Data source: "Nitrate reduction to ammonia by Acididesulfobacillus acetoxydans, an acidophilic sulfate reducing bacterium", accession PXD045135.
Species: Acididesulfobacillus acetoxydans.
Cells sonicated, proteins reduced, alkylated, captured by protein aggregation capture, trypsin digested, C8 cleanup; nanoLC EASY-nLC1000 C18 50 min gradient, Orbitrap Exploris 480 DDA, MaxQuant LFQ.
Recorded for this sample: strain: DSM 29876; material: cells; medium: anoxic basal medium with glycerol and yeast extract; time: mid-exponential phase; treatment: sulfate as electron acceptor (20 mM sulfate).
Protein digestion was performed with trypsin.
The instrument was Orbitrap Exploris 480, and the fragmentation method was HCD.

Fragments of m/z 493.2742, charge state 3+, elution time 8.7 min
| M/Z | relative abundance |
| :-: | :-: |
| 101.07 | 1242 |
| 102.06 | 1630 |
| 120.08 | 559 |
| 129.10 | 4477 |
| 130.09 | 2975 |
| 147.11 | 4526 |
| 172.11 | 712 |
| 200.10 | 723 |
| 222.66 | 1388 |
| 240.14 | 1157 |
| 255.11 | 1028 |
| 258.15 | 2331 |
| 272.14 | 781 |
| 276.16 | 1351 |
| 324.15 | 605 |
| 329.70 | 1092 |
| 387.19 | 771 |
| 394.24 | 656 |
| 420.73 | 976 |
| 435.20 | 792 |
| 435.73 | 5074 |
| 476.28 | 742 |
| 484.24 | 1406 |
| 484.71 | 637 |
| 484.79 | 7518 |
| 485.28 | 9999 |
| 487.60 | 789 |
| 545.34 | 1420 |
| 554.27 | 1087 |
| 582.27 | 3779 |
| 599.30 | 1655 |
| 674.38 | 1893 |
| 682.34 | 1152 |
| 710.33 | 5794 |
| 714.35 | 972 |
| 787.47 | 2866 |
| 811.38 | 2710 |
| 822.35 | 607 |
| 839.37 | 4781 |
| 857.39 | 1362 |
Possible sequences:
  RLSHPGGDVDLRR (0.60)
  anything else (0.40)
Explained peaks: 222.66 -> y3++; 329.70 -> y5++; 435.73 -> y8-NH3++; 476.28 -> b4-H2O; 487.60 -> prec-NH3+++